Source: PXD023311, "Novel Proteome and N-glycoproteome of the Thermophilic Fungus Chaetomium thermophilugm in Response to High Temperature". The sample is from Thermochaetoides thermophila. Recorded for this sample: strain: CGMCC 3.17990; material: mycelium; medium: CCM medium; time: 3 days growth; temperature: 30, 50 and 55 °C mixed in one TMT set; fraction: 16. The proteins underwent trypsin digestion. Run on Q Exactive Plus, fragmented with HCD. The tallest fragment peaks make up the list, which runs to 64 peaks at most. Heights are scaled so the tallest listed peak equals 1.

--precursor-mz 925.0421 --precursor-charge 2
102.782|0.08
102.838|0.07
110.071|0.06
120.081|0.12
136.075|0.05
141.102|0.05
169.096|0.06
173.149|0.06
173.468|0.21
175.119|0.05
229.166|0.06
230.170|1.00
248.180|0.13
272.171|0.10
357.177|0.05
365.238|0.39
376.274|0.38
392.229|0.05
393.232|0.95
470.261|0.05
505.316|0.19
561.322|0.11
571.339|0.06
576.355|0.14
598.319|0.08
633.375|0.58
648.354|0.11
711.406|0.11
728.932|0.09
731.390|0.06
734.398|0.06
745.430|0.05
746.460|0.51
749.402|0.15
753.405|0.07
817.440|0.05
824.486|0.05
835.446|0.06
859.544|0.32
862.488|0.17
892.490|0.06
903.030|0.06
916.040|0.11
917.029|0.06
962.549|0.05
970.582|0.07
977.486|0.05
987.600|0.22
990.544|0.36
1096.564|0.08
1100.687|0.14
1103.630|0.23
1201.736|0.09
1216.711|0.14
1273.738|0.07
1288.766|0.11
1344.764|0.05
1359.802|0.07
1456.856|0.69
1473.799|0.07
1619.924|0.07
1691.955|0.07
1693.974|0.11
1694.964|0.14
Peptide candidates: {"[+229.1629]-YPASTLQILGAEK[+229.1629]": "almost certain"}
Modified residues: a TMT 6/10/11-plex tag on the N-terminus and a TMT 6/10/11-plex tag on K13
Chemical formula: C79[13C]8H143N17[15N]2O24
Theoretical neutral mass: 1848.0762 Da
Precursor error: -3.6 ppm
Intensity explained: 78%
Bond coverage: 12 of 12
Protein: Nucleolar protein 56 (CTHT_0018510, G0S2U4)
Species: Chaetomium thermophilum
Order taken from the database: none
Fragment ions:
m/z 136.075: Y immonium
m/z 141.102: int(PA-28)
m/z 169.096: int(PA)
m/z 230.170: intact tag
m/z 357.177: int(PAST)
m/z 365.238: a_1
m/z 376.274: y_1
m/z 393.232: b_1
m/z 470.261: int(PASTL)
m/z 505.316: y_2
m/z 561.322: b_3
m/z 576.355: y_3
m/z 598.319: int(PASTLQ)
m/z 633.375: y_4
m/z 648.354: b_4
m/z 728.932: y_12^2+
m/z 731.390: b_5-18
m/z 746.460: y_5
m/z 749.402: b_5
m/z 859.544: y_6
m/z 862.488: b_6
m/z 916.040: parent-18^2+
m/z 962.549: a_7
m/z 970.582: y_7-17
m/z 987.600: y_7
m/z 990.544: b_7
m/z 1100.687: y_8
m/z 1103.630: b_8
m/z 1201.736: y_9
m/z 1216.711: b_9
m/z 1273.738: b_10
m/z 1288.766: y_10
m/z 1344.764: b_11
m/z 1359.802: y_11
m/z 1456.856: y_12